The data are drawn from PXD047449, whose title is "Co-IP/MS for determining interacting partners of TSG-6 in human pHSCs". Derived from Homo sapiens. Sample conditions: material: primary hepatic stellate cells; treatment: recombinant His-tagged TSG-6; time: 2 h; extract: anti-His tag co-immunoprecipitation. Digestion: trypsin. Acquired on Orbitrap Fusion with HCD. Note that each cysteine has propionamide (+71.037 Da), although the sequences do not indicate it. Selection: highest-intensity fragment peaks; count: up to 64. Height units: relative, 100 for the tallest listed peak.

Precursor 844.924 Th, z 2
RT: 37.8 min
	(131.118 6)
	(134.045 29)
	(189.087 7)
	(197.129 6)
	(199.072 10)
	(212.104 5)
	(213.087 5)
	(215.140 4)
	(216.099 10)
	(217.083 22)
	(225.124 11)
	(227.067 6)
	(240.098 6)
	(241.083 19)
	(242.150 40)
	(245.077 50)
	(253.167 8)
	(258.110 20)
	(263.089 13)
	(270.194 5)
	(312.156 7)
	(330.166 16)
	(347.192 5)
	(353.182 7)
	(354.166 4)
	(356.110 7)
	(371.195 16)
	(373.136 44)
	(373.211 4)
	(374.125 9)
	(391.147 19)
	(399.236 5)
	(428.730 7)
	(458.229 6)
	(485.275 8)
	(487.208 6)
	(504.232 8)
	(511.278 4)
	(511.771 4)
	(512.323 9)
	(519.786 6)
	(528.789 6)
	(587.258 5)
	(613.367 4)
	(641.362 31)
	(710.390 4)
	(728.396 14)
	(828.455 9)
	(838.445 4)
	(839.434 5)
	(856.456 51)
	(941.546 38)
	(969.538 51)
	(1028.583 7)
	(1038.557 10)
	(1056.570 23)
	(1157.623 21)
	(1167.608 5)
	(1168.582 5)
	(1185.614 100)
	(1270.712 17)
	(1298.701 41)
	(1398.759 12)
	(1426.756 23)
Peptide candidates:
1. IRELESQISELQED, probability 99%
Modified residues: none
Explained intensity: 90%
Backbone bonds with an ion: 12 of 13
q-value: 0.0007
Protein: Myosin-9 (MYH9, P35579)
Species: Homo sapiens
Peaks accounted for: 134.045: y1+; 263.089: y2+; 391.147: y3+; 504.232: y4+; 270.194: b2+; 399.236: b3+; 512.323: b4+; 641.362: b5+; 728.396: b6+; 856.456: b7+; 428.730: b7++; 969.538: b8+; 485.275: b8++; 1056.570: b9+; 528.789: b9++; 1185.614: b10+; 1298.701: b11+; 1426.756: b12+; 245.077: y2-H2O+; 373.136: y3-H2O+; 374.125: y3-NH3+; 487.208: y4-NH3+; 253.167: b2-NH3+; 710.390: b6-H2O+; 838.445: b7-H2O+; 839.434: b7-NH3+; 1038.557: b9-H2O+; 519.786: b9-H2O++; 1167.608: b10-H2O+; 1168.582: b10-NH3+; 613.367: a5+; 828.455: a7+; 941.546: a8+; 1028.583: a9+; 1157.623: a10+; 1270.712: a11+; 1398.759: a12+; 189.087: internal-ES-CO; 199.072: internal-ES-H2O; 216.099: internal-SQ; 217.083: internal-ES; 240.098: internal-QE-H2O; 242.150: internal-QI; 258.110: internal-QE; 312.156: internal-LES-H2O; 330.166: internal-LES; 353.182: internal-ELQ-H2O; 371.195: internal-ELQ; 458.229: internal-LESQ